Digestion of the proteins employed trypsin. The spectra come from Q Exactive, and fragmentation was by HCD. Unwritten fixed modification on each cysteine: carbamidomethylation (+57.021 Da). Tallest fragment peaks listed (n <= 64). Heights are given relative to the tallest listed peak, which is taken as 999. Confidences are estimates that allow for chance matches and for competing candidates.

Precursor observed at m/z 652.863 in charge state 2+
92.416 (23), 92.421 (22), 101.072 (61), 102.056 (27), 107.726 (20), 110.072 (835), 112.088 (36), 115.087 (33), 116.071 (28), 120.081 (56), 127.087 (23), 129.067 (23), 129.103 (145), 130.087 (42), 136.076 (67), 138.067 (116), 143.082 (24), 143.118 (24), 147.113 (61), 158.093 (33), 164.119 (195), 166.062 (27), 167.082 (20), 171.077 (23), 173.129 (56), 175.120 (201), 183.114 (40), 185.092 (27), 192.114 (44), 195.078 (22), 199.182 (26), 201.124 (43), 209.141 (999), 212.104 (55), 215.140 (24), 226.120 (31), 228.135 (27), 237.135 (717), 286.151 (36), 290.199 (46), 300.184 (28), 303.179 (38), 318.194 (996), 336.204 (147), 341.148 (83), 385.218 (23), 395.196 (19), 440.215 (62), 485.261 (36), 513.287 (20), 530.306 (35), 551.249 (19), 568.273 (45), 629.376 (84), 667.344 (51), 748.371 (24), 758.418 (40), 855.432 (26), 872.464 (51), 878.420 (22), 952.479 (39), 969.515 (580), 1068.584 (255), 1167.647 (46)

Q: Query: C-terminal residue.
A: R = arginine.

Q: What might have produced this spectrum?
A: HVVPNEVQVQR, 0.99

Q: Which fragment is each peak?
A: 175.120: y1; 303.179: y2; 530.306: y4; 629.376: y5; 758.418: y6; 872.464: y7; 969.515: y8; 485.261: y8^2+; 1068.584: y9; 1167.647: y10; 237.135: b2; 336.204: b3; 158.093: y1-NH3; 286.151: y2-NH3; 385.218: y3-NH3; 855.432: y7-NH3; 318.194: b3-H2O; 209.141: a2; 212.104: PN internal; 228.135: VQ internal; 341.148: PNE internal; 440.215: VPNE internal; 568.273: PNEVQ internal; 667.344: PNEVQV internal; 101.072: imm(Q); 102.056: imm(E); 110.072: imm(H); 112.088: imm(R-NH3)

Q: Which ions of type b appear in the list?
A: b2 and b3.